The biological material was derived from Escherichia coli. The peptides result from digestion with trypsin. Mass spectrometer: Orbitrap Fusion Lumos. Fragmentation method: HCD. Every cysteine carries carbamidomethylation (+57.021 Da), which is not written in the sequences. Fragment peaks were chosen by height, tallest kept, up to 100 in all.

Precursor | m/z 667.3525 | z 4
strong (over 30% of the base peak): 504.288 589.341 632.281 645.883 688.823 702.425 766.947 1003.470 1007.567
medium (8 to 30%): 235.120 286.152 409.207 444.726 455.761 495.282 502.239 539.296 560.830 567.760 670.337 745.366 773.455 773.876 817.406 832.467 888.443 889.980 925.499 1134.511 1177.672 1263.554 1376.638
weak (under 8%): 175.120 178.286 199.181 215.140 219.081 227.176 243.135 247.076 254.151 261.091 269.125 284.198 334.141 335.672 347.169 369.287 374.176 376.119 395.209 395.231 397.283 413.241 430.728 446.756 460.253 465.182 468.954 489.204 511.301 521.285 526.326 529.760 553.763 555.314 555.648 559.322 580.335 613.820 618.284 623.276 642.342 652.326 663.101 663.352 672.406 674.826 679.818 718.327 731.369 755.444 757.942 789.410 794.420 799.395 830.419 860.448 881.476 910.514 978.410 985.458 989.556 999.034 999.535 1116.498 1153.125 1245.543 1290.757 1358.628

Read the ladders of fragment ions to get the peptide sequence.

A neutral mass of 2665.381 Da follows from the precursor at m/z 667.3525 with charge 4+.

The y-ion series, read from the C-terminus, with a start of 19.018 (water plus a proton):
y1 175.120: +156.102 = R
y3 347.169: +172.049 = maybe D + G; order not shown
y4 460.253: +113.084 = L/I
y5 559.322: +99.069 = V
y6 672.406: +113.084 = L/I
y7 773.455: +101.049 = T
y8 910.514: +137.059 = H
y9 1007.567: +97.053 = P
y11 1177.672: +170.105 = maybe A + V, or G + L/I; order not shown
y12 1290.757: +113.085 = L/I
The gap from the last y ion to the whole peptide (MH+) is 1375.63, which corresponds to residues not identified by this step

b ladder (N-terminus first), start = proton (1.007):
b2 286.152: +285.145 = maybe E + R, or V + W; order not shown
b? 539.296: +253.144 = maybe P + R; order not shown
b? 670.337: +131.041 = M
b? 817.406: +147.069 = F
b? 888.443: +71.037 = A
b? 1003.470: +115.027 = D
b? 1134.511: +131.041 = M
b? 1263.554: +129.043 = E
b? 1376.638: +113.084 = L/I

Putting the steps together: [gap 285.145][gap 253.144]MFADMELL[gap 170.105]PHTLVL[gap 172.049]R. This is not a full sequence. I and L are not distinguished.

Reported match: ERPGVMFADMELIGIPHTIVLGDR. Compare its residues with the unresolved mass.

The gap of 285.145 is ER, calculated 285.144.
The gap of 253.144 is PGV, calculated 253.143.
The gap of 170.105 is GI, calculated 170.106.
The gap of 172.049 is GD, calculated 172.048.
Whole peptide: calculated 2665.372 Da, measured 2665.381.

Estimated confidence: 99%
Peak identities: {"y1": 175.120, "LI-CO internal": 199.181, "TI internal": 215.140, "DM-CO internal": 219.081, "LI internal": 227.176, "PH internal": 235.120, "EL internal": 243.135, "DM internal": 247.076, "PGV internal": 254.151, "ME internal": 261.091, "b2-NH3": 269.125, "LIG internal": 284.198, "b2": 286.152, "FAD internal": 334.141, "b6^2+": 335.672, "y3": 347.169, "MEL internal": 374.176, "DME internal": 376.119, "LIGI internal": 397.283, "b7^2+": 409.207, "ELIG internal": 413.241, "b8^2+": 444.726, "y8-H2O^2+": 446.756, "y8^2+": 455.761, "y4": 460.253, "MFAD internal": 465.182, "DMEL internal": 489.204, "y9-H2O^2+": 495.282, "b9^2+": 502.239, "y9^2+": 504.288, "a5": 511.301, "b5-H2O": 521.285, "b5": 539.296, "y15^3+": 555.314, "y15^3+ isotope": 555.648, "y5": 559.322, "y10^2+": 560.830, "b10^2+": 567.760, "y11-H2O^2+": 580.335, "y11^2+": 589.341, "b11-H2O^2+": 623.276, "b11^2+": 632.281, "a6": 642.342, "y12^2+": 645.883, "b6-H2O": 652.326, "precursor-NH3^4+": 663.101, "precursor-NH3^4+ isotope": 663.352, "b6": 670.337, "y6": 672.406, "b12-H2O^2+": 679.818, "b12^2+": 688.823, "y13^2+": 702.425, "b13^2+": 745.366, "y7-H2O": 755.444, "y14-H2O^2+": 757.942, "y14^2+": 766.947, "y7": 773.455, "b14^2+": 773.876, "a7": 789.410, "y22^3+": 794.420, "b7-H2O": 799.395, "b7": 817.406, "b15^2+": 830.419, "y15^2+": 832.467, "a8": 860.448, "y16-NH3^2+": 881.476, "b8": 888.443, "y16^2+": 889.980, "y8": 910.514, "y17^2+": 925.499, "b9-H2O": 985.458, "y9-H2O": 989.556, "y18^2+": 999.034, "y18^2+ isotope": 999.535, "b9": 1003.470, "y9": 1007.567, "b10-H2O": 1116.498, "b10": 1134.511, "y11": 1177.672, "b11-H2O": 1245.543, "b11": 1263.554, "y12": 1290.757, "b12-H2O": 1358.628, "b12": 1376.638}